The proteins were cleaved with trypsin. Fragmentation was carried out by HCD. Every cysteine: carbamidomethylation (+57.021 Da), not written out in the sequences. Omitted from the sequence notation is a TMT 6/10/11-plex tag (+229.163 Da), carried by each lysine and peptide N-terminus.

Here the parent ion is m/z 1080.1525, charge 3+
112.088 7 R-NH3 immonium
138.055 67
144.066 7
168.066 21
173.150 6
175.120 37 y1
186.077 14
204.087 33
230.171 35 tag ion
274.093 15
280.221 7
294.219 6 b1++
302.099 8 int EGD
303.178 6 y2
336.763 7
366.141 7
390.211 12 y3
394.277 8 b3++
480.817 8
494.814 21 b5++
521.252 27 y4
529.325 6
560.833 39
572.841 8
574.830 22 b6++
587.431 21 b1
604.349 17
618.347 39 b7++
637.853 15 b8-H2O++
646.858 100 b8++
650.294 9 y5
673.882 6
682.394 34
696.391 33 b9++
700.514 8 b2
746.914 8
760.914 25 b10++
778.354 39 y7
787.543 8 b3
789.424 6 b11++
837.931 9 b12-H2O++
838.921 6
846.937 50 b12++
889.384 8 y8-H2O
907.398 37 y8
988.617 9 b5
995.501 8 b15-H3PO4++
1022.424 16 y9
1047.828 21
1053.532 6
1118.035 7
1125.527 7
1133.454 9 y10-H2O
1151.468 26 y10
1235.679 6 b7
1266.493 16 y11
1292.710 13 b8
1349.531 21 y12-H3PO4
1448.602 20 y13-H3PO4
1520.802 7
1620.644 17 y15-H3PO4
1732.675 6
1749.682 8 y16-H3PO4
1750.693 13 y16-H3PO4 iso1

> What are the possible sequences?
KLSSNCSGVEGDVT(ph)DEDEGAEMSQR
Conf.: very high
Alternative assignments: none

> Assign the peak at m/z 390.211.
The ion y3 gives the peak at m/z 390.211; it corresponds to the last 3 residues (SQR), charge 1+.

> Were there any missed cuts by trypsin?
1 left uncut: after K1.

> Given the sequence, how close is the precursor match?
Error +4.6 ppm vs. calculated m/z 1080.1476.

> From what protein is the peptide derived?
Inactive phospholipase C-like protein 2 (Plcl2, Q8K394), residues 572 to 596.